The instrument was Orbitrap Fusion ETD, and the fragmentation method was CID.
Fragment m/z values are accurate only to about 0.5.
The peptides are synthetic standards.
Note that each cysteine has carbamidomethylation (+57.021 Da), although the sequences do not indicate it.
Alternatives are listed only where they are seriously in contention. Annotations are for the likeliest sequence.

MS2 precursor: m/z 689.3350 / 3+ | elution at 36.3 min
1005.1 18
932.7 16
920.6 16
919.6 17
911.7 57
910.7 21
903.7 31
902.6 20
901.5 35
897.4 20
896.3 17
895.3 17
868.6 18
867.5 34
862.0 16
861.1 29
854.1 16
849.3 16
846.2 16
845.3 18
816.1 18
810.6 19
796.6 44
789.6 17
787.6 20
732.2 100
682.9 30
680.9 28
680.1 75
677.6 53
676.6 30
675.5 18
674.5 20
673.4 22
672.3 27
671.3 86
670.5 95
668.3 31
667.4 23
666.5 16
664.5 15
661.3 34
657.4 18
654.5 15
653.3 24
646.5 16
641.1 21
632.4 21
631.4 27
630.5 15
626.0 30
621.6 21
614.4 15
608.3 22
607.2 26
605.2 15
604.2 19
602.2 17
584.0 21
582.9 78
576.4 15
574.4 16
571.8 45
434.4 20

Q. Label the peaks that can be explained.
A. 676.6 (y6+); 901.5 (y8+); 576.4 (y10++); 626.0 (y11++); 732.2 (y13++); 796.6 (y14++); 861.1 (y15++); 911.7 (y16++); 604.2 (b5+); 897.4 (b8-H2O+); 902.6 (y8+ 13C)

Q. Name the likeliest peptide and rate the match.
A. DETEEPDVHLPQPYAVAR (99%)

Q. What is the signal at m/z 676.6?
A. What appears at m/z 676.6 is y6+, namely the last 6 residues (PYAVAR), charge 1+.

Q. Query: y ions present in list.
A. y6, y8, y10, y11, y13, y14, y15 and y16.

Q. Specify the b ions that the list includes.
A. b5.